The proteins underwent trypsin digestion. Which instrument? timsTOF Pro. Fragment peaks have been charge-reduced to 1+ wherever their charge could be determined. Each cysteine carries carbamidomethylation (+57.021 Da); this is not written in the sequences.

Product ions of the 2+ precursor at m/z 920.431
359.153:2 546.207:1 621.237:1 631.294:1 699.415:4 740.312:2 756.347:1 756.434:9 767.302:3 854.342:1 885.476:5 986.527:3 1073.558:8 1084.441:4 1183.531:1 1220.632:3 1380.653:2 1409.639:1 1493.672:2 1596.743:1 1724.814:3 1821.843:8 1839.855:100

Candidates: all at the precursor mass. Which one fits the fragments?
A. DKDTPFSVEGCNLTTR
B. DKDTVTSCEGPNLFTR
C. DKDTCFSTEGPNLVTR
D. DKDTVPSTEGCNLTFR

C, i.e. DKDTCFSTEGPNLVTR.

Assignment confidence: 99%
Ion assignments: 699.415 = y6 | 756.434 = y7 | 885.476 = y8 | 986.527 = y9 | 1073.558 = y10 | 1220.632 = y11 | 1380.653 = y12 | 1596.743 = y14 | 1724.814 = y15 | 359.153 = b3 | 767.302 = b6 | 854.342 = b7 | 1084.441 = b9 | 1839.855 = precursor